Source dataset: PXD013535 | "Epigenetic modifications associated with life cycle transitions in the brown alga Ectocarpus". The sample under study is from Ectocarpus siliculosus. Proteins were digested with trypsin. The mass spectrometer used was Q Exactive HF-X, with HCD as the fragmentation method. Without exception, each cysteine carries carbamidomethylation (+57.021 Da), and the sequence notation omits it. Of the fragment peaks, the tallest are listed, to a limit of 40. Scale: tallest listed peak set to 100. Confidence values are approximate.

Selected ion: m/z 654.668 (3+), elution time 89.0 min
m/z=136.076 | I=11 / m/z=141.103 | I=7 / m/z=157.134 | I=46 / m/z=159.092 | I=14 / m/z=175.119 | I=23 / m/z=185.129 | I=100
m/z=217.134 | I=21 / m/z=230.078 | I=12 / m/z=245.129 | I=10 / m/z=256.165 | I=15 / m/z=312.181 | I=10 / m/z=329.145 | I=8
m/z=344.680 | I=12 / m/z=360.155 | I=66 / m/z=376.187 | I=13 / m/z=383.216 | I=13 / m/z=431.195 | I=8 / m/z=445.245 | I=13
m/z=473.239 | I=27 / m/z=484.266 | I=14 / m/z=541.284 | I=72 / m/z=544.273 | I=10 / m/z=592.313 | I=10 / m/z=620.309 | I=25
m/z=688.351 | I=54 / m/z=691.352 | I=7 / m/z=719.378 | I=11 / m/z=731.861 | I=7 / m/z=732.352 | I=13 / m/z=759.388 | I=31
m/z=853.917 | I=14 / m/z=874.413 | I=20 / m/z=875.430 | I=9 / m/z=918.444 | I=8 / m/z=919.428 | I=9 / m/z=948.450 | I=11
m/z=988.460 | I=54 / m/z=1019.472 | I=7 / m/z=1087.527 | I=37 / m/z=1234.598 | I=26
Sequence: LAAPFDLFVNDAFGTAHR
Reliability: 99%
Competing matches: none
Modified residues: none
Formula: C91H132N24O25
Monoisotopic mass: 1960.9795 Da
Share of listed intensity explained: 86%
Protein: Phosphoglycerate kinase (Esi_0151_0005, D8LFP9)
Location: 181-198
Protein's organism: Ectocarpus siliculosus
Observed mass: 1960.982 Da
Assigned peaks:
ion	m/z
a2	157.13
y1	175.12
b2	185.13
int(PF-CO)	217.13
int(ND)	230.08
int(PF)	245.13
b3	256.17
y2	312.18
int(VND)	329.15
y6++	344.68
int(PFD)	360.16
int(FDL)	376.19
y3	383.22
int(APFD)	431.20
int(PFDL)	473.24
y4	484.27
y5	541.28
y10++	544.27
int(PFDLF)	620.31
y6	688.35
int(PFDLFV)	719.38
y13++	731.86
y7	759.39
y15++	853.92
y8	874.41
y9	988.46
y10	1087.53
y11	1234.60